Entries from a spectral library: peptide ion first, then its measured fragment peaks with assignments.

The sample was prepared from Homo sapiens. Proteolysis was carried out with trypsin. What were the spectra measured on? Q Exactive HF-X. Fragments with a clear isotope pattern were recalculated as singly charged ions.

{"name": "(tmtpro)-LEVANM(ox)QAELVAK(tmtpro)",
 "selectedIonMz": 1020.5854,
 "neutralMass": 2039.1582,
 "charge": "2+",
 "masses": [138.055,175.119,179.170,209.537,230.170,232.177,233.180,305.214,323.225,348.256,388.289,390.304,418.299,451.320,457.767,519.346,522.358,547.342,618.415,621.426,646.410,717.447,734.511,786.467,803.495,831.491,863.553,914.527,931.556,934.591,953.070,978.525,995.554,1012.078,1042.587,1045.623,1062.649,1106.584,1113.623,1145.686,1177.624,1242.665,1259.729,1306.666,1330.768,1338.729,1355.750,1419.750,1429.834,1454.821,1518.821,1525.854,1558.877,1798.016,1803.024,1816.031,1820.047,1880.035,1882.047,1885.056,1891.117,1959.142,1976.168,2040.164],
 "heights": [0.05,0.09,0.07,0.08,0.38,0.05,0.23,0.39,0.05,0.04,0.12,0.27,0.67,0.78,0.07,0.11,0.98,1.00,0.19,0.44,0.69,0.58,0.33,0.04,0.11,0.47,0.22,0.19,0.06,0.21,0.06,0.17,0.06,0.05,0.23,0.09,0.11,0.13,0.19,0.11,0.16,0.36,0.13,0.16,0.14,0.05,0.25,0.11,0.06,0.18,0.06,0.09,0.06,0.07,0.09,0.44,0.44,0.08,0.04,0.06,0.15,0.12,0.75,0.16],
 "label": ["","","","","","","","tag ion","","","","a1","b1","y1","","a2","y2","b2","a3","y3","b3","b4","y4","","a5","b5","y5","b6-CH4SO","","y6","","b6","","p-NH3^2","b7-CH4SO","y7-NH3","y7","b7","b8-CH4SO","y8-CH4SO","b8","b9-CH4SO","y9-CH4SO","b9","y10-CH4SO","","b10-CH4SO","b10","y11-CH4SO","b11-CH4SO","b11","b12-CH4SO","y12-CH4SO","","","","","","","","","","","p"]}
Certainty: very strong

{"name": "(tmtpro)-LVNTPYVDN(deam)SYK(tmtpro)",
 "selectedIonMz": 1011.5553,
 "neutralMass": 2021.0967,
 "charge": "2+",
 "masses": [136.076,175.119,179.170,230.170,232.177,233.129,233.180,261.123,305.214,323.224,388.289,390.304,403.280,418.299,440.283,451.320,468.279,475.219,489.373,516.365,517.367,522.358,568.341,590.246,596.337,603.417,609.390,614.384,631.411,681.426,688.430,701.416,704.464,709.421,714.448,732.459,756.458,770.434,816.443,823.445,824.449,916.492,931.469,964.575,987.525,992.574,1030.539,1036.529,1038.463,1043.478,1091.642,1107.564,1129.509,1199.606,1206.667,1290.656,1314.630,1321.698,1391.708,1843.939,1860.956,1864.952,1866.936,1867.970],
 "heights": [0.05,0.07,0.05,0.44,0.11,0.06,0.13,0.07,0.49,0.07,0.12,0.36,0.14,0.90,0.11,0.62,0.26,0.06,0.07,0.11,0.50,0.13,0.05,0.06,0.29,0.05,0.15,0.26,0.55,0.04,0.10,1.00,0.17,0.13,0.07,0.47,0.08,0.05,0.54,0.04,0.49,0.07,0.26,0.05,0.13,0.15,0.10,0.09,0.04,0.13,0.09,0.05,0.05,0.39,0.13,0.31,0.06,0.13,0.05,0.04,0.15,0.06,0.05,0.06],
 "label": ["immonium Y","","","","","internal-PY-CO","","internal-PY","tag ion","","","a1","","b1","","y1","","internal-PYVD","a2","","b2","","","internal-PYVDN(deam)","","a3","","y2","b3","","","y3","a4","","b4-H2O","b4","","","y4","","","","y5","a6","","b6","y6","","","","b7","","","","b8","y8","","b9","y9","","","","",""]}
Certainty: very strong

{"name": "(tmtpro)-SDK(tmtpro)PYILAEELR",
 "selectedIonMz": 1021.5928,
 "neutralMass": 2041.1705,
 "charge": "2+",
 "masses": [138.055,175.119,230.170,232.177,233.180,288.203,300.448,305.214,323.225,348.257,362.237,378.268,388.289,392.247,406.263,417.246,418.300,451.320,491.353,501.336,507.274,519.347,520.351,617.325,655.420,656.423,656.891,683.413,684.416,730.410,740.438,741.438,742.441,748.954,860.511,861.513,889.508,939.578,946.531,1003.551,1103.611,1301.614,1312.778,1374.772,1379.787,1425.864,1527.674,1535.913,1625.944,1737.967,1754.982,1810.014,1813.011,1822.870,1864.027,1868.044,1869.036,1881.044,1886.059,1909.037,1912.039,1977.984,2024.154,2042.180],
 "heights": [0.05,0.18,0.17,0.04,0.05,0.17,0.04,0.16,0.05,0.03,0.04,0.03,0.05,0.02,0.34,0.06,0.03,0.10,0.06,0.05,0.12,0.07,0.22,0.03,0.03,0.06,0.04,0.03,0.14,0.04,0.03,0.06,0.06,0.03,0.03,0.07,0.07,0.05,0.03,0.03,0.17,0.04,0.03,0.04,0.09,0.08,0.03,0.40,0.05,0.02,0.04,0.03,0.03,0.05,0.15,0.04,0.09,0.66,0.70,0.03,0.06,0.03,0.07,1.00],
 "label": ["","y1","","","","y2","","tag ion","","","","","","b1","","y3","","","","","b2","","","y5","","","b6^2","","","y6","b8-NH3^2","","","b8^2","","","","b3","","","y9","","b6","","","b7","","y10","b9","b10-NH3","b10","","","","","","","","","","","","","p"]}
Certainty: very strong

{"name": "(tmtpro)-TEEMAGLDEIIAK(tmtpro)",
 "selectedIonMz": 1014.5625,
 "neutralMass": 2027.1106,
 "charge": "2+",
 "masses": [110.072,120.081,167.082,175.119,179.170,185.092,230.170,232.177,233.180,245.077,248.194,300.448,305.214,314.150,323.225,348.257,362.237,388.288,406.262,418.298,451.320,479.243,507.312,522.358,535.306,543.765,577.304,608.386,635.442,636.352,651.427,664.348,677.408,703.407,748.525,759.380,767.393,795.389,838.433,866.426,877.570,923.449,985.474,992.598,1008.537,1036.532,1068.511,1105.681,1151.559,1162.702,1233.743,1252.606,1280.602,1364.778,1365.690,1393.686,1496.842,1506.769,1577.810,1866.970,1867.987,1872.001,2010.100,2028.118],
 "heights": [0.14,0.21,0.07,0.14,0.07,0.06,0.50,0.17,0.19,0.07,0.05,0.11,0.42,0.06,0.41,0.06,0.06,0.15,0.25,0.09,1.00,0.08,0.06,0.93,0.26,0.06,0.08,0.18,0.52,0.16,0.92,0.66,0.24,0.06,0.16,0.47,0.11,0.55,0.09,0.49,0.23,0.50,0.15,0.20,0.08,0.30,0.22,0.06,0.62,0.14,0.11,0.08,0.94,0.07,0.08,0.50,0.06,0.36,0.12,0.20,0.27,0.57,0.09,0.83],
 "label": ["","","","","","","","","","internal-DE","","","tag ion","","","","","","b1","","y1","","a2","y2","b2","","","","y3","a3","","b3","","","y4","","a4","b4","a5","b5","y5","b6","","y6","a7","b7","","y7","b8","y8","y9","a9","b9","y10","a10","b10","","b11","b12","","","","","p"]}
Certainty: very strong

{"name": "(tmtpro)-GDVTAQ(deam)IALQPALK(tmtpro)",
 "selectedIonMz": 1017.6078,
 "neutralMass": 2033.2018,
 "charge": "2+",
 "masses": [110.072,169.097,175.119,230.170,232.177,233.180,242.150,300.445,305.214,323.225,362.236,365.707,374.713,388.288,418.299,420.241,451.320,477.264,503.294,548.339,564.405,571.357,576.333,578.376,633.355,635.441,649.387,659.369,662.384,677.380,720.422,730.408,731.493,732.495,748.417,842.544,843.527,847.467,849.465,860.554,876.462,877.460,896.493,914.506,915.508,918.539,946.531,962.549,973.638,989.557,990.544,1044.673,1061.581,1146.672,1157.755,1174.666,1191.694,1218.715,1302.724,1873.070,1877.082,1880.113,2016.166,2034.217],
 "heights": [0.03,0.04,0.03,0.17,0.04,0.06,0.03,0.03,0.13,0.05,0.04,0.02,0.02,0.07,0.02,0.04,0.46,0.36,0.02,0.03,0.18,0.04,0.16,0.02,0.02,0.05,0.02,0.03,0.02,0.20,0.02,0.04,0.03,1.00,0.19,0.07,0.18,0.04,0.07,0.07,0.02,0.78,0.03,0.02,0.03,0.02,0.02,0.06,0.08,0.02,0.46,0.10,0.62,0.02,0.03,0.25,0.09,0.04,0.23,0.06,0.05,0.03,0.02,0.14],
 "label": ["","internal-PA","","","","","internal-LQ","","tag ion","","b1","","","","","","y1","b2","","a3","y2","","b3","","","y3","a4","b4-H2O","","b4","a5","b5-H2O","","y4","b5","","y5-NH3","","a6","y5","","b6","","","","","","a7","y6","","b7","y7","b8","a9","y8","b9","","","b10","","","","","p"]}
Certainty: very strong

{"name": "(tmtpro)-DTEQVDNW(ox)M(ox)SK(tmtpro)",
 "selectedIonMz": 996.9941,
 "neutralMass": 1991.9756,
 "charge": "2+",
 "masses": [173.150,230.170,232.140,232.177,233.180,254.161,276.216,300.441,305.214,348.257,376.251,388.288,420.242,451.320,521.290,538.353,621.390,622.337,629.408,650.332,667.357,685.388,750.396,769.502,778.391,795.482,805.454,823.466,849.464,856.952,869.452,877.460,894.482,916.428,919.493,923.538,937.507,974.471,987.464,987.991,988.472,992.487,1001.504,1005.512,1034.521,1052.535,1061.508,1078.535,1089.505,1098.506,1106.529,1115.527,1151.601,1308.604,1509.749,1749.832,1754.845,1767.852,1772.865,1818.833,1831.836,1836.859,1910.972,1928.986],
 "heights": [0.06,0.48,0.05,0.07,0.15,0.07,0.12,0.08,0.27,0.08,0.08,0.10,0.57,0.44,0.16,0.48,0.29,0.10,0.12,0.52,0.06,0.06,0.18,0.13,0.68,0.07,1.00,0.09,0.17,0.06,0.44,0.42,0.13,0.44,0.13,0.09,0.33,0.08,0.11,0.07,0.16,0.88,0.09,0.08,0.08,0.30,0.11,0.21,0.05,0.06,0.70,0.12,0.12,0.18,0.09,0.20,0.19,0.53,0.68,0.08,0.17,0.17,0.37,0.87],
 "label": ["","","","","","","","","tag ion","","","","b1","y1","b2","y2","y3-CH4SO","a3","","b3","","y3","a4","","b4","","","y4-CH4SO","a5","","y4-H2O","b5","","","","","y5-CH4SO","b6-H2O","","p-H2O^2","","b6","y5","","","y6-CH4SO","","a7","b7-NH3","","b7","","y7-CH4SO","b8","y10-CH4SO","","","","","","","","",""]}
Certainty: strong